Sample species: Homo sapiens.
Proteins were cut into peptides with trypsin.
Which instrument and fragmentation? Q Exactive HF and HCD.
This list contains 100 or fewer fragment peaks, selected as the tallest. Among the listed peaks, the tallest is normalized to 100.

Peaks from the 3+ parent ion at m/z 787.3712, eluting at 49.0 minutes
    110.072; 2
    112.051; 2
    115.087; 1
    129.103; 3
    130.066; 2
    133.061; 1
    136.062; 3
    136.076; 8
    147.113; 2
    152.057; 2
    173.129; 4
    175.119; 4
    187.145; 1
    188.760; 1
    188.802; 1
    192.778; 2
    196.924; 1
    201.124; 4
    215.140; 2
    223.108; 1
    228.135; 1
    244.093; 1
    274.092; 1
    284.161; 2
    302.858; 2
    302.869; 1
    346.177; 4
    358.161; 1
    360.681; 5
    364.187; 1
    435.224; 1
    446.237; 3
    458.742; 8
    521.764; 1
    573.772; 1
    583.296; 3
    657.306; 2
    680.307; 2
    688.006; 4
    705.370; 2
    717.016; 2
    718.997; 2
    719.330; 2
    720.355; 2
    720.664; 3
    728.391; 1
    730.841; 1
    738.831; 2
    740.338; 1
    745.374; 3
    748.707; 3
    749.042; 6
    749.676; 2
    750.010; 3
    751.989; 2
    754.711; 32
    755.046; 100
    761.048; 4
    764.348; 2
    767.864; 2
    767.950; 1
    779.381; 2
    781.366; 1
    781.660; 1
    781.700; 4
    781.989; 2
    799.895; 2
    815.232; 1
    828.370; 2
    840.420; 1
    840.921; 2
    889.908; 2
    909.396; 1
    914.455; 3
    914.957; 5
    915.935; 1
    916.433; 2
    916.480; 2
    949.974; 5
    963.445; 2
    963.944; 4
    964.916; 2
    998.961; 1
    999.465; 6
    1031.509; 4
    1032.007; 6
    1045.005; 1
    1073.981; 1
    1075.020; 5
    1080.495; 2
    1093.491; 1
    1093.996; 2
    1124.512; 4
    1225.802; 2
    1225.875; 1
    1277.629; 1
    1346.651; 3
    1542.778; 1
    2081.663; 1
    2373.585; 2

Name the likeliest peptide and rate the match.
1. LSYAGGRPPSYAGS[Phospho]PVHHAAER: 0.99

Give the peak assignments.
imm. H at 110.072, imm. Y at 136.076, a(2) at 173.129, y(1) at 175.119, b(2) at 201.124, b(3)-18 at 346.177, y(6)^2 at 360.681, b(3) at 364.187, b(4) at 435.224, y(4) at 446.237, y(8)^2 at 458.742, y(10)-98^2 at 521.764, y(5) at 583.296, b(7) at 705.370, y(6) at 720.355, y(20)^3 at 720.664, y(21)^3 at 749.676, y(21)^3 M+1 at 750.010, p-98^3 at 754.711, y(15)-98^2 at 779.381, p-18^3 at 781.366, p-17^3 at 781.700, y(15)^2 at 828.370, b(17)-98^2 at 840.420, b(17)-98^2 M+1 at 840.921, y(18)-98^2 at 914.455, y(18)-98^2 M+1 at 914.957, y(8) at 916.480, y(19)-98^2 at 949.974, y(18)^2 at 963.445, y(19)^2 at 998.961, y(20)-98^2 at 1031.509, y(20)-98^2 M+1 at 1032.007, y(21)-98^2 at 1075.020, y(20)^2 at 1080.495, b(21)^2 at 1093.491, b(21)^2 M+1 at 1093.996, b(13) at 1277.629, b(14)-98 at 1346.651, b(16)-98 at 1542.778